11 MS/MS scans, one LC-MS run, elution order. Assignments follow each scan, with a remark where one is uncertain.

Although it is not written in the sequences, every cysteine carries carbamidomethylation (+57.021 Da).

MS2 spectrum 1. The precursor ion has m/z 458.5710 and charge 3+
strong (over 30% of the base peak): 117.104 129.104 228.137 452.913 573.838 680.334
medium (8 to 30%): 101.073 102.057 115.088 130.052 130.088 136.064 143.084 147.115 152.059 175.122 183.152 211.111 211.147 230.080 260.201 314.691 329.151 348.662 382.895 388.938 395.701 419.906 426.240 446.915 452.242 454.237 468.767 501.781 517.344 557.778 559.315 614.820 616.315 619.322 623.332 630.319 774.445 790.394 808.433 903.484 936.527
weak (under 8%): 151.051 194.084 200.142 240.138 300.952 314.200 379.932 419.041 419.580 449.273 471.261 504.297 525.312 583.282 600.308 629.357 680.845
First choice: AANDVIGNN[Deamidated]SNRK
Reliability: good
Competing matches: AANDVIGN[Deamidated]NSNRK - speculative
The fragments leave the site open.
Formula: C54H92N20O22; Theoretical neutral mass: 1372.6695 Da; Mass error: +15.7 ppm; Taxon: Carnobacterium divergens; Precursor neutral mass: 1372.691 Da
Fragment annotation (first sequence): a2 115.088, y1-H2O 129.104, y1-NH3 130.088, b2 143.084, y1 147.115, y7^2 395.701, y8^2 452.242, y9^2 501.781, y4 504.297, y11^2 616.315, y5 619.322, y7 790.394, y8 903.484

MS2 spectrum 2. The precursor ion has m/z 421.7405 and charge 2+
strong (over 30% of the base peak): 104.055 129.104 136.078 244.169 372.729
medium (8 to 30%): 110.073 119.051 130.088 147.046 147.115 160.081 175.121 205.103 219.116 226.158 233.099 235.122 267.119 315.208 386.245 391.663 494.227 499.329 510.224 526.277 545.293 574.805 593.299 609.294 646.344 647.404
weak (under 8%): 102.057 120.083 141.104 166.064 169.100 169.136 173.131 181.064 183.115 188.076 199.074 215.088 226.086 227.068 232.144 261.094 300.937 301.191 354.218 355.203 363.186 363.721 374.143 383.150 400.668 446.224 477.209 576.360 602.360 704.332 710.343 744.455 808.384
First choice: EDVIAPAK
Reliability: fair
Precursor neutral mass: 841.466 Da
Fragment annotation: a1 102.057, y1-NH3 130.088, y1 147.115, b2-H2O 227.068, y3 315.208, y4 386.245, y5 499.329

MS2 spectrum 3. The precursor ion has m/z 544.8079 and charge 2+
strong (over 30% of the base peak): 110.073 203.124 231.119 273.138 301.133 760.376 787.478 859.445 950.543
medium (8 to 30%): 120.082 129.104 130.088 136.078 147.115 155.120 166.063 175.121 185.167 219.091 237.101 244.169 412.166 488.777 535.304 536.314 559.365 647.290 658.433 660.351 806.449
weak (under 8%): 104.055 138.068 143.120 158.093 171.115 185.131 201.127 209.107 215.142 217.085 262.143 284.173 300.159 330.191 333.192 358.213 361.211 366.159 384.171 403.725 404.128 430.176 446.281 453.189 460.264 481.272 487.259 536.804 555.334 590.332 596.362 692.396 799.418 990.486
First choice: HYEVLIASR as its M+1 isotope
Reliability: firm
Formula: C49H78N14O14; Theoretical neutral mass: 1086.5822 Da; Taxon: Carnobacterium divergens; Precursor neutral mass: 1087.601 Da (M+1 peak)
Fragment annotation: immonium H 110.073, immonium Y 136.078, y1-NH3 158.093, y1 175.121, int IA 185.131, a2 273.138, b2 301.133, y3 333.192, b3-H2O 412.166, b3 430.176, y4 446.281, prec-H2O^2 535.304, y5 559.365, y6 658.433, y7 787.478, y8 950.543

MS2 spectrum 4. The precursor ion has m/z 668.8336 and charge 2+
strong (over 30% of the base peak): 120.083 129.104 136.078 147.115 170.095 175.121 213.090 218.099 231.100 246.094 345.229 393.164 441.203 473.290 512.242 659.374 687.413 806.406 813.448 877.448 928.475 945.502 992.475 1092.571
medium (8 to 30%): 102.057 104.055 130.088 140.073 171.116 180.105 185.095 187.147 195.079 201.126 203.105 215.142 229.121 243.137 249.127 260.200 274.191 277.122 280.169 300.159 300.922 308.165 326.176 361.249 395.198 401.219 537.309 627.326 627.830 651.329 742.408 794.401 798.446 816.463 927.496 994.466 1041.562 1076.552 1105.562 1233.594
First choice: ETLDAM[Oxidation]WQAVR as its M+1 isotope
Reliability: firm
Formula: C57H90N16O19S; Theoretical neutral mass: 1334.6289 Da; Taxon: Carnobacterium divergens; Precursor neutral mass: 1335.653 Da (M+1 peak)
Fragment annotation: a1 102.057, immonium M 104.055, y1 175.121, a2 203.105, b2-H2O 213.090, b2 231.100, y2 274.191, int LDA 300.159, b3-H2O 326.176, y3 345.229, y6-NH3^2 395.198, b4-H2O 441.203, y4 473.290, b5-H2O 512.242, y5 659.374, y6-CH4SO 742.408, y6 806.406, y7-CH4SO 813.448, y7 877.448, y8-CH4SO 928.475, y8 992.475, y9-CH4SO 1041.562, y9 1105.562

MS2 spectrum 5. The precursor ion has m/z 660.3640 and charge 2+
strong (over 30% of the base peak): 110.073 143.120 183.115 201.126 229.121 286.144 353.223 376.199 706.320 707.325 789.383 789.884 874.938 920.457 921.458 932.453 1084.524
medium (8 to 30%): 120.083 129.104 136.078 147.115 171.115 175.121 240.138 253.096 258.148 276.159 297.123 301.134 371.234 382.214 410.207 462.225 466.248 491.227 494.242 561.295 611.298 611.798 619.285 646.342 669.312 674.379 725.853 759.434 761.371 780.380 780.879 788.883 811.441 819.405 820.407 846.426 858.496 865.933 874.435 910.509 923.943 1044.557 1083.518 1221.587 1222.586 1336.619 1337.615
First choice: [Glu->pyro-Glu]-EAGGIVHLVGEEK
Reliability: speculative
Precursor neutral mass: 1318.713 Da
Fragment annotation: immonium H 110.073, y1-H2O 129.104, y1 147.115, y2-H2O 258.148, y2 276.159, b4 297.123, a5 382.214, b5 410.207, y4 462.225, y5 561.295, b7 646.342, y6 674.379, y7 811.441, b9 858.496, y8 910.509, b11 1044.557

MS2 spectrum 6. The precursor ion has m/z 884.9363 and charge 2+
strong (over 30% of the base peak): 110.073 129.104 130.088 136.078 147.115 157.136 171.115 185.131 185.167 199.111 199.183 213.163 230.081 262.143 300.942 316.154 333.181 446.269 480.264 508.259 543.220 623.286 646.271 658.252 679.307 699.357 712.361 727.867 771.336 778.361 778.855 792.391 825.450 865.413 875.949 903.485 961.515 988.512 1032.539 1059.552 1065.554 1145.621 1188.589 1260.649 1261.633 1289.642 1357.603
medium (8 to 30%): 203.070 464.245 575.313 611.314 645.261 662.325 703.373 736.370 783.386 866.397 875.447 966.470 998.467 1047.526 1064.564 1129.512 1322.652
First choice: SDLYTEAYLTFDTTK as its M+1 isotope
Reliability: firm
Formula: C80H118N16O29; Theoretical neutral mass: 1766.8251 Da; Precursor neutral mass: 1767.858 Da (M+1 peak)
Fragment annotation: y1-H2O 129.104, y1-NH3 130.088, immonium Y 136.078, y1 147.115, b2 203.070, b3 316.154, y4 464.245, y5 611.314, y6 712.361, y7 825.450, y8 988.512, y9 1059.552, y10 1188.589, y11 1289.642

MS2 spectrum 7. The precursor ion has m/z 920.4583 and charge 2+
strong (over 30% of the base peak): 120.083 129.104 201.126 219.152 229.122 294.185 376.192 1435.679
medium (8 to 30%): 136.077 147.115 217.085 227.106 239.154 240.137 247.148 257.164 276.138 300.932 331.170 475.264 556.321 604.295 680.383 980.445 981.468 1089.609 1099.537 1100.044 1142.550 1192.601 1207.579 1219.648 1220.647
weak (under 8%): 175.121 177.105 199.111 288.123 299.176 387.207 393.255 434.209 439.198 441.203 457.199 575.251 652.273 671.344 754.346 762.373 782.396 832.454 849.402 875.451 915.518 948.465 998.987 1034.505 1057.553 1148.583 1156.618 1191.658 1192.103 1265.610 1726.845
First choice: TPEEYMGSIIESLSQR
Reliability: fair
Precursor neutral mass: 1838.902 Da
Fragment annotation: immonium Y 136.077, y1 175.121, b2 199.111, b4 457.199, y10 1089.609, y11 1220.647

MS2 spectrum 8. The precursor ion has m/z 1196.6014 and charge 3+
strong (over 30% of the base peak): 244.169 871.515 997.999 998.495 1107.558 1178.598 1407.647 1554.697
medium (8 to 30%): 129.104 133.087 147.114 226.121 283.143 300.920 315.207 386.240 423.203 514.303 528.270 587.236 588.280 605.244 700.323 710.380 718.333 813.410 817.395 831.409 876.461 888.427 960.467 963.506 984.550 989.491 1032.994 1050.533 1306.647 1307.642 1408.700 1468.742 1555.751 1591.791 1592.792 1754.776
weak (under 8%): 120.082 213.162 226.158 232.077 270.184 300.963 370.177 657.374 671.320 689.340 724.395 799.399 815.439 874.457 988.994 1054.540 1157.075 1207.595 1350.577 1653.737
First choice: TSDAETILENSLFGLPQGSAFTQ[Deamidated]AGSSNTFQAAPK as its M+1 isotope
Reliability: good
Formula: C156H240N40O57; Theoretical neutral mass: 3585.7111 Da; Precursor neutral mass: 3586.782 Da (M+1 peak)
Fragment annotation: immonium F 120.082, y1-H2O 129.104, y1 147.114, y2-H2O 226.158, y2 244.169, int PQG 283.143, y3 315.207, int PQGS 370.177, y4 386.240, y5 514.303, b6-H2O 587.236, int PQGSAF 588.280, b6 605.244, b7-H2O 700.323, b7 718.333, b8-H2O 813.410, b8 831.409, y8 876.461, b9 960.467, y9 963.506, y20-H2O^2 989.491, y20^2 998.495, y10 1050.533, y11 1107.558, y23^2 1157.075, y12 1178.598, y13 1307.642, y14 1408.700, y15 1555.751, b15 1591.791, b15 iso1 1592.792

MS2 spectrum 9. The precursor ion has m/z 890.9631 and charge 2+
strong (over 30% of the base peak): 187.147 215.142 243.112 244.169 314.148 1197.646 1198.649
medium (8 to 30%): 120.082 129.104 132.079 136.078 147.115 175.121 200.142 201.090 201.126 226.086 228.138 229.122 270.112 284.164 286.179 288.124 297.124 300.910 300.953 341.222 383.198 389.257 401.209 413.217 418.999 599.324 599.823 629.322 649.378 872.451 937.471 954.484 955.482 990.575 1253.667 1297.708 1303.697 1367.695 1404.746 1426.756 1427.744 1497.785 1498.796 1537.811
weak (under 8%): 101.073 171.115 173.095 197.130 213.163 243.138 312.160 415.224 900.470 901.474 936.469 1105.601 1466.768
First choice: NQAVDFDDLIM[Oxidation]LTIR as its M+1 isotope
Reliability: firm
Formula: C77H126N20O26S; Theoretical neutral mass: 1778.8873 Da; Taxon: Carnobacterium divergens; Precursor neutral mass: 1779.912 Da (M+1 peak)
Fragment annotation: immonium Q 101.073, immonium F 120.082, y1 175.121, b2-NH3 226.086, b2 243.112, b3-NH3 297.124, b3 314.148, y3 389.257, b4 413.217, y5 649.378, y8 990.575, y9 1105.601, y11-CH4SO 1303.697, y11 1367.695, y12 1466.768, y13 1537.811

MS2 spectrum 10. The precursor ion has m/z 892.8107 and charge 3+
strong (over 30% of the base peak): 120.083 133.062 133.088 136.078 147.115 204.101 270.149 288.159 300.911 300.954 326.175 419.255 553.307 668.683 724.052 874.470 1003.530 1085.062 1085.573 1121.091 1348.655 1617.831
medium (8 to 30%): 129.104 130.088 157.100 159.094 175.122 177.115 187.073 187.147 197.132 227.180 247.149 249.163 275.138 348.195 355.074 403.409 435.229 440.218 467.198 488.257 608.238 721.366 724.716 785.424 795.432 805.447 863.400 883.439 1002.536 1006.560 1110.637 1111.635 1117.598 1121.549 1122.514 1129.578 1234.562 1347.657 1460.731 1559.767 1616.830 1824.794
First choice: SSIFAPVENIGVIIIDEEHEATYK as its M+2 isotope
Reliability: good
Formula: C121H188N28O40; Theoretical neutral mass: 2673.3538 Da; Taxon: Carnobacterium divergens; Precursor neutral mass: 2675.410 Da (M+2 peak)
Fragment annotation: immonium F 120.083, y1-H2O 129.104, y1-NH3 130.088, immonium Y 136.078, y1 147.115, b3-H2O 270.149, b3 288.159, int PVE 326.175, int SIF 348.195, b4 435.229, int PVEN 440.218, b5-H2O 488.257, int PVENI 553.307, y19^2 1085.062, y10 1234.562, y11 1347.657, y11 iso1 1348.655, y12 1460.731, y13 1559.767, y14 1616.830, y14 iso1 1617.831

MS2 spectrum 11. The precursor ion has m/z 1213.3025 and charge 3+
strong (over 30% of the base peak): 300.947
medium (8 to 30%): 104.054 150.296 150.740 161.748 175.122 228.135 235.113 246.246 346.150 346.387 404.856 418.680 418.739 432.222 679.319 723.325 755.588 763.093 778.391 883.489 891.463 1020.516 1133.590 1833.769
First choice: QVGVDYLVVFLNKTDLVDDEELIELVEM[Oxidation]EVR
Reliability: tentative
Precursor neutral mass: 3636.886 Da
Fragment annotation: immonium M 104.054, y1 175.122, b2 228.135, y5 679.319, y6 778.391, y7 891.463, y8 1020.516, y9 1133.590

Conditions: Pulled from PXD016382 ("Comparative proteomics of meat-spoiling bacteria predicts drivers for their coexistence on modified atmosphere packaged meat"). Sample conditions: material: bacterial cells; medium: meat simulation medium; time: exponential growth phase. Cleaved with trypsin. Peptides were fragmented with HCD and the spectra were recorded on Q Exactive HF-X.